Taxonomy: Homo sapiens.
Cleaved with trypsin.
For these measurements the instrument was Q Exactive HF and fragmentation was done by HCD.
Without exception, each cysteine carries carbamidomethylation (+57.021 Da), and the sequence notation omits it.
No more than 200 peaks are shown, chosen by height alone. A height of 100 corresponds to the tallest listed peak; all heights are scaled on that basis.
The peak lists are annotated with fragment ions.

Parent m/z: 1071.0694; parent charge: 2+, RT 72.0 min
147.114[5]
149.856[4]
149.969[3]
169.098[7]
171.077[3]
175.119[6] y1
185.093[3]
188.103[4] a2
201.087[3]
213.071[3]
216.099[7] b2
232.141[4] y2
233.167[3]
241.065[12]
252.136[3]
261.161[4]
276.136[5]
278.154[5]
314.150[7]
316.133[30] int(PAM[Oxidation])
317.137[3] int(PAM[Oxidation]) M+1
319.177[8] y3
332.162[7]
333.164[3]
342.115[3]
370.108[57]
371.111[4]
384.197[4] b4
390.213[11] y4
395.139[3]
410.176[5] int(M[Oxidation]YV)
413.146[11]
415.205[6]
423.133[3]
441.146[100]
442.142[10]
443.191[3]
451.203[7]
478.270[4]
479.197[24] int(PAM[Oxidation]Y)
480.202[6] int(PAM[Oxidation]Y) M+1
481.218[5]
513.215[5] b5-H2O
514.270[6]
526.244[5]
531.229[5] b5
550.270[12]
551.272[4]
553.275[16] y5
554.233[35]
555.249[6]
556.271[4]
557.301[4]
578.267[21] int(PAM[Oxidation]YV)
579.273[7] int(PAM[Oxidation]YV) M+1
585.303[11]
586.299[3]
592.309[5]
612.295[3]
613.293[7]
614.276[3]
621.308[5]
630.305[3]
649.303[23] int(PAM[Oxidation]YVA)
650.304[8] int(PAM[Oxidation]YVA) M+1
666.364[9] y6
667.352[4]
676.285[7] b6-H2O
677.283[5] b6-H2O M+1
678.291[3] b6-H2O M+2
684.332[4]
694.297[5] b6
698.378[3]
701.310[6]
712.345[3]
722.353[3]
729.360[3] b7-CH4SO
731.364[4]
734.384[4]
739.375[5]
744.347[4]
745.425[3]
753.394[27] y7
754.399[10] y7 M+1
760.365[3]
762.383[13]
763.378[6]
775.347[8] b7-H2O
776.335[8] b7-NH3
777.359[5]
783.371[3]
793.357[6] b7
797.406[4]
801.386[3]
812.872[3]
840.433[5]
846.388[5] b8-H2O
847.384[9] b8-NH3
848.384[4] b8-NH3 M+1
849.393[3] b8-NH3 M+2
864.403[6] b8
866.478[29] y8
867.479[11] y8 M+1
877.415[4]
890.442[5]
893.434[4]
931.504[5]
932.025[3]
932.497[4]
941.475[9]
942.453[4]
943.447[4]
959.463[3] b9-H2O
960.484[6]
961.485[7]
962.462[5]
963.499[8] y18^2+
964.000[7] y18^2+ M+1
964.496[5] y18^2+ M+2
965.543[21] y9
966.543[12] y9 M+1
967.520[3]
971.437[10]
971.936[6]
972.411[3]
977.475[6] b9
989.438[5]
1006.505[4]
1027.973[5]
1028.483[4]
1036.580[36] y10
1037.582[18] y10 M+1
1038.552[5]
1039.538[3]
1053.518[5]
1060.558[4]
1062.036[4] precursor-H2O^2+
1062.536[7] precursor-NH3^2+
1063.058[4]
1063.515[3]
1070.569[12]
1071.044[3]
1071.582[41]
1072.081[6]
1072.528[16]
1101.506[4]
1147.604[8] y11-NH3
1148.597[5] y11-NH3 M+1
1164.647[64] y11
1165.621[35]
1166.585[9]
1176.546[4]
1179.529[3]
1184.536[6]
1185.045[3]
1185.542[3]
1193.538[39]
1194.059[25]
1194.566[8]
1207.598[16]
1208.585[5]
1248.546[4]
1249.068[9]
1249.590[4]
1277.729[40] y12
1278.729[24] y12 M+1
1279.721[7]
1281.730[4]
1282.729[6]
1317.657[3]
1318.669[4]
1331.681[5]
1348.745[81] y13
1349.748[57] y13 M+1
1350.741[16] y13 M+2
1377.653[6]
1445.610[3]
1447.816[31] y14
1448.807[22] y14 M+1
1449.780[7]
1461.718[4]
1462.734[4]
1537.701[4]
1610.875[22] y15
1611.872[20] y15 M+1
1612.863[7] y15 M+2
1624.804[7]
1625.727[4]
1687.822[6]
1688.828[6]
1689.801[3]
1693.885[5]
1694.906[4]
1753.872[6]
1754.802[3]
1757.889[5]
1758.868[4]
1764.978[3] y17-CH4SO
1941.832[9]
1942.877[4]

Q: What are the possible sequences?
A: NTPAM[Oxidation]YVAIQAVLSLYASGR (confidence 85%) or NTP[Oxidation]AMYVAIQAVLSLYASGR (confidence 15%)
The doubt is over which residue is modified.

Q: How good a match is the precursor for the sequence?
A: Theoretical m/z = 1071.0566, thus error = +11.9 ppm.

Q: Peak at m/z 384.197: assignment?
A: m/z 384.197 corresponds to b4, i.e. the first 4 residues (NTPA), charge 1+.

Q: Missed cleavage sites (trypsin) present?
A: Missed sites: 0.